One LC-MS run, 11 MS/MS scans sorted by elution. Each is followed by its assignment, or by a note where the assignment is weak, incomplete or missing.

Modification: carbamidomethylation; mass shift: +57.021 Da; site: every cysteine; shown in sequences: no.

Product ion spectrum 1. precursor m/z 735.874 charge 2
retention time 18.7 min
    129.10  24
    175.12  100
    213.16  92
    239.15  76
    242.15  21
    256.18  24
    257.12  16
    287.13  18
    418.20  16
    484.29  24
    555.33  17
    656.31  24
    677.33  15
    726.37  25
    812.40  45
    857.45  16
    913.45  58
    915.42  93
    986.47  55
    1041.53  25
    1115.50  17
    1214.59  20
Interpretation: VRVEAPQSGGGQER picked at isotope +1 (confidence 0.90)
Elemental formula: C59H100N22O22
Calculated mass: 1468.7383 Da
Residues whose order the peaks leave open: V1-R2, P6-E13
Identified fragments: 175.12 is y1+ | 915.42 is y9+ | 986.47 is y10+ | 1115.50 is y11+ | 1214.59 is y12+ | 256.18 is b2+ | 484.29 is b4+ | 555.33 is b5+ | 287.13 is y2-NH3+ | 677.33 is y13-NH3++ | 239.15 is b2-NH3+ | 726.37 is parent-H2O++

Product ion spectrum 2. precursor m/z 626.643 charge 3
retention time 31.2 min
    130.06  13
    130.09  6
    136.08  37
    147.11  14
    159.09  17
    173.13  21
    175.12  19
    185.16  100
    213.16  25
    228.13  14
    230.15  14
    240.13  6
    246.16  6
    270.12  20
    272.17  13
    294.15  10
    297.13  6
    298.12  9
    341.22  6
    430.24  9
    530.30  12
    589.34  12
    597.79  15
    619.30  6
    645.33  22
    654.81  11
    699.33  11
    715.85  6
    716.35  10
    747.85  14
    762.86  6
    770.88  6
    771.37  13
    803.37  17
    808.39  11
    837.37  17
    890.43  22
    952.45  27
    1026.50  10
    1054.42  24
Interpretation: not identified

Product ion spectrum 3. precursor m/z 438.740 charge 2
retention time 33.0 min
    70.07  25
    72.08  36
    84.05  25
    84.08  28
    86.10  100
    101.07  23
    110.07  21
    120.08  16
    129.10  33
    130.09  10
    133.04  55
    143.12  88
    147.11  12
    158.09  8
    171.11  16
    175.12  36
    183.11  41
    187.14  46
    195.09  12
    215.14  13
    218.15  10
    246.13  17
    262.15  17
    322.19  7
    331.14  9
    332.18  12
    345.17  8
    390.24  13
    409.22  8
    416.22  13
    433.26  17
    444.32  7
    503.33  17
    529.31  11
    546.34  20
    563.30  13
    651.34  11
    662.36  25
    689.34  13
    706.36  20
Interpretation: GLCLK(carb)SR (confidence 0.90)
Elemental formula: C35H65N13O11S
Calculated mass: 875.4647 Da
Residues whose order the peaks leave open: G1-L2
Identified fragments: 175.12 is y1+ | 262.15 is y2+ | 433.26 is y3+ | 546.34 is y4+ | 706.36 is y5+ | 171.11 is b2+ | 331.14 is b3+ | 158.09 is y1-NH3+ | 416.22 is y3-NH3+ | 529.31 is y4-NH3+ | 689.34 is y5-NH3+ | 345.17 is y5-NH3++ | 143.12 is a2+ | 86.10 is imm L/I | 133.04 is imm C(cam)

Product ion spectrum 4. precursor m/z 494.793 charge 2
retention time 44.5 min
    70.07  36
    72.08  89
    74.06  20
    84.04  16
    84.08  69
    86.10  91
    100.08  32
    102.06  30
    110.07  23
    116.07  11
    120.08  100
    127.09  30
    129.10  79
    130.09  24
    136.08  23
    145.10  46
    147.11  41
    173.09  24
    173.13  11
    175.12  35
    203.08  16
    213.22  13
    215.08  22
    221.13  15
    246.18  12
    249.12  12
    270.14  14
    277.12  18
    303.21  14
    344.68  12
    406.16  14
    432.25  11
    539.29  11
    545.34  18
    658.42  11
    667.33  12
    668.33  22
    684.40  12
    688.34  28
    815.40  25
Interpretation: no peptide assigned

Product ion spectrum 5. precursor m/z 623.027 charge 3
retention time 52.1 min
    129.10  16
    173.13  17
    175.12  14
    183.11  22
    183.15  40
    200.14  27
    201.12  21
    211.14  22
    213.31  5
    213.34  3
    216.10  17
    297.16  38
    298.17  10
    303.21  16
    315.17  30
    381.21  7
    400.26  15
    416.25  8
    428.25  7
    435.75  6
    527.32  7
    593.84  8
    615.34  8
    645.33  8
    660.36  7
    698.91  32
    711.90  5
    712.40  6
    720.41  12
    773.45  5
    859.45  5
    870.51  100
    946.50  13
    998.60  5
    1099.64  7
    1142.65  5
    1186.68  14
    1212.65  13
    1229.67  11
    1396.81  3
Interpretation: VTNIPISTK(carb)PIEVEKR (confidence 0.50)
Identified fragments: 175.12 is y1+ | 303.21 is y2+ | 660.36 is y5+ | 773.45 is y6+ | 870.51 is y7+ | 435.75 is y7++ | 1142.65 is y9+ | 1229.67 is y10+ | 615.34 is y10++ | 720.41 is y12++ | 201.12 is b2+ | 315.17 is b3+ | 428.25 is b4+ | 1212.65 is y10-NH3+ | 711.90 is y12-NH3++ | 183.11 is b2-H2O+ | 297.16 is b3-H2O+ | 173.13 is a2+ | 400.26 is a4+ | 183.15 is internal IP-CO | 211.14 is internal IP | 216.10 is internal TN | 298.17 is internal PIS

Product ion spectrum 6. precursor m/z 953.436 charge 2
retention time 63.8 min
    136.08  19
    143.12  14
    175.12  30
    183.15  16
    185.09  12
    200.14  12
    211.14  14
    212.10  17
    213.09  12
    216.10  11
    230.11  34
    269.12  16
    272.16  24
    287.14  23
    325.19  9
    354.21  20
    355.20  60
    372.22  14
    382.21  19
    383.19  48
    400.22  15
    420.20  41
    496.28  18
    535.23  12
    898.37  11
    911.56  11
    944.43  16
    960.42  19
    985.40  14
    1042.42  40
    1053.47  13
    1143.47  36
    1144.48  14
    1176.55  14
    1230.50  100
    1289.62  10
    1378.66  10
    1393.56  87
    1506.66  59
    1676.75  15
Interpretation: QTGILYSTGSSFEDMNR (confidence 0.75)
Identified fragments: 175.12 is y1+ | 420.20 is y3+ | 535.23 is y4+ | 898.37 is y7+ | 985.40 is y8+ | 1042.42 is y9+ | 1143.47 is y10+ | 1230.50 is y11+ | 1393.56 is y12+ | 1506.66 is y13+ | 1676.75 is y15+ | 230.11 is b2+ | 287.14 is b3+ | 400.22 is b4+ | 212.10 is b2-H2O+ | 213.09 is b2-NH3+ | 269.12 is b3-H2O+ | 382.21 is b4-H2O+ | 383.19 is b4-NH3+ | 496.28 is b5-NH3+ | 372.22 is a4+ | 944.43 is parent-H2O++ | 272.16 is internal TGI | 136.08 is imm Y

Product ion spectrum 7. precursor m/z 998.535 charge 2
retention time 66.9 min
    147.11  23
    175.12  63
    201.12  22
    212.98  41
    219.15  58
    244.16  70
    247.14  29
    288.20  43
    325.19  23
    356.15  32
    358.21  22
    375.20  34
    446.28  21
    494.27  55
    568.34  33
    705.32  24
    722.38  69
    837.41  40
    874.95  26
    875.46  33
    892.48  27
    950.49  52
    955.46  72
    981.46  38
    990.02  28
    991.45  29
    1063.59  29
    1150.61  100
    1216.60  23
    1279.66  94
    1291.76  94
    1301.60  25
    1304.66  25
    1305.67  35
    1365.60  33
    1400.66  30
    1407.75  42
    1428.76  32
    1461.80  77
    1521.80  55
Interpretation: FVAGVNKESIIDVEGYVR picked at isotope +1 (confidence 0.99)
Elemental formula: C90H143N23O28
Calculated mass: 1994.0473 Da
Residues whose order the peaks leave open: F1-V2, A3-G4, V13-E14, G15-V17
Identified fragments: 175.12 is y1+ | 494.27 is y4+ | 722.38 is y6+ | 837.41 is y7+ | 950.49 is y8+ | 1063.59 is y9+ | 1150.61 is y10+ | 1279.66 is y11+ | 1407.75 is y12+ | 1521.80 is y13+ | 874.95 is y16++ | 247.14 is b2+ | 375.20 is b4+ | 219.15 is a2+ | 201.12 is internal SI | 875.46 is y16++ isotope

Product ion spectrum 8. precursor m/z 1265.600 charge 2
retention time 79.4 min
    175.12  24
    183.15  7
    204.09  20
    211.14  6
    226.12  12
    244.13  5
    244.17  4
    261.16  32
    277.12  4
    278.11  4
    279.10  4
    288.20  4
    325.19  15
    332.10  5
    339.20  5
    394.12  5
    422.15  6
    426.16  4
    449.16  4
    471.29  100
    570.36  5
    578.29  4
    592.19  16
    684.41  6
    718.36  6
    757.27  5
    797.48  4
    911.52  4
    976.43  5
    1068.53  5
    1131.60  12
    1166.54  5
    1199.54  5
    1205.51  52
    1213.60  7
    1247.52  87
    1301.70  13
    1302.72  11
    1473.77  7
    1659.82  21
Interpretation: ESDYDFIGEGDGLGYNINVPINK picked at isotope +1 (confidence 0.99)
Elemental formula: C112H165N27O40
Calculated mass: 2528.1707 Da
Residues whose order the peaks leave open: E1-D3, Y4-F6, G8-E9, G10-D11, G12-L13, G14-Y15, P20-I21, N22-K23
Identified fragments: 261.16 is y2+ | 471.29 is y4+ | 570.36 is y5+ | 684.41 is y6+ | 797.48 is y7+ | 911.52 is y8+ | 1131.60 is y10+ | 1301.70 is y12+ | 1473.77 is y14+ | 1659.82 is y16+ | 332.10 is b3+ | 757.27 is b6+ | 244.13 is y2-NH3+ | 592.19 is b5-H2O+ | 183.15 is internal PI-CO | 211.14 is internal PI | 278.11 is internal YN | 279.10 is internal DY | 325.19 is internal PIN | 394.12 is internal DYD | 426.16 is internal YDF

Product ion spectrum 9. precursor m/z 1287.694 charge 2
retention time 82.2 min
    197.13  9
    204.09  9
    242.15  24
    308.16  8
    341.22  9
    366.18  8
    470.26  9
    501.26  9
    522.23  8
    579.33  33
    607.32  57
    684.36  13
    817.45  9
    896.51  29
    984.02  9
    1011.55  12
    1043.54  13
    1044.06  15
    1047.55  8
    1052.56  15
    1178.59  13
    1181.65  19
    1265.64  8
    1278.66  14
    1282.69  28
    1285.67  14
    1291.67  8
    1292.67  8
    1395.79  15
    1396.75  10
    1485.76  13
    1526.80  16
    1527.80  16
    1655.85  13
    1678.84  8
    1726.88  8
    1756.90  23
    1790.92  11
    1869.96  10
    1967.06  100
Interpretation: LQVEHPITEMITGIDIVHQMLR picked at isotope +1 (confidence 0.90)
Elemental formula: C113H189N31O33S2
Calculated mass: 2572.3505 Da
Residues whose order the peaks leave open: L1-Q2, G13-I14, H18-R22
Identified fragments: 684.36 is y5+ | 896.51 is y7+ | 1011.55 is y8+ | 1181.65 is y10+ | 1282.69 is y11+ | 1395.79 is y12+ | 1526.80 is y13+ | 1655.85 is y14+ | 1756.90 is y15+ | 1869.96 is y16+ | 1967.06 is y17+ | 984.02 is y17++ | 1052.56 is y18++ | 242.15 is b2+ | 341.22 is b3+ | 470.26 is b4+ | 607.32 is b5+ | 817.45 is b7+ | 1047.55 is b9+ | 1178.59 is b10+ | 1291.67 is b11+ | 1790.92 is b16+ | 1043.54 is y18-H2O++ | 1044.06 is y18-NH3++ | 579.33 is a5+ | 1278.66 is parent-NH3++ | 366.18 is internal VEH | 1292.67 is b11+ isotope | 1527.80 is y13+ isotope

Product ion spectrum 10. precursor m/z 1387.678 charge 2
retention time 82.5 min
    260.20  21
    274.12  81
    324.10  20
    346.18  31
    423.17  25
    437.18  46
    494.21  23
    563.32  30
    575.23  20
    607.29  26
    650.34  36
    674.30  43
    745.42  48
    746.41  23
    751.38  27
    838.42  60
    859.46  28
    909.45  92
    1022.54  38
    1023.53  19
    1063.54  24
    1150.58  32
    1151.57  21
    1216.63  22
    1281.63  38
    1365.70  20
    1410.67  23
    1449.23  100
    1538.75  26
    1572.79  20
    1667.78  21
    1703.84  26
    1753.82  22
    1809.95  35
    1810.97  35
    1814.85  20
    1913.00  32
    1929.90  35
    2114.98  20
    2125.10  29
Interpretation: EVAEENGLEVMDQLN(deam)ELNPATSTLR picked at isotope +1 (confidence 0.55)
Identified fragments: 745.42 is y7+ | 1216.63 is y11+ | 1572.79 is y14+ | 1703.84 is y15+

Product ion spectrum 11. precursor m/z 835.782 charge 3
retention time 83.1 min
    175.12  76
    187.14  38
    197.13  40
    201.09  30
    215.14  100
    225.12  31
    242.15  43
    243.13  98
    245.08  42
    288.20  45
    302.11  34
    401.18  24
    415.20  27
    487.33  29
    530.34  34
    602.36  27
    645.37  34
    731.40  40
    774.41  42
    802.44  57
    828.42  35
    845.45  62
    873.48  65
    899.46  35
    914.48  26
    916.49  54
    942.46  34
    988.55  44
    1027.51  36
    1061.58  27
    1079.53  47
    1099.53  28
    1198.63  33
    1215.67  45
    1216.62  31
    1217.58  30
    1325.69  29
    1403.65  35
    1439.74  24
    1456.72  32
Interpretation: ELVWDLIYSK(carb)NITNEIEKVR (confidence 0.40)
Identified fragments: 175.12 is y1+ | 988.55 is y8+ | 1215.67 is y10+ | 243.13 is b2+ | 1198.63 is y10-NH3+ | 225.12 is b2-H2O+ | 215.14 is a2+ | 401.18 is internal VWD | 415.20 is internal WDL

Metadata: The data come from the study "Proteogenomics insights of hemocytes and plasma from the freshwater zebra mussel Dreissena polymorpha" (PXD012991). Species of origin: Dreissena polymorpha. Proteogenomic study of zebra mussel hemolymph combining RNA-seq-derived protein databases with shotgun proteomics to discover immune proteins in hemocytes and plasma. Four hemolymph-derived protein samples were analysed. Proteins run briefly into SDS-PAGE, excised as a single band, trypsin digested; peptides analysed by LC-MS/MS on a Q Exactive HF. The proteins were cleaved with trypsin.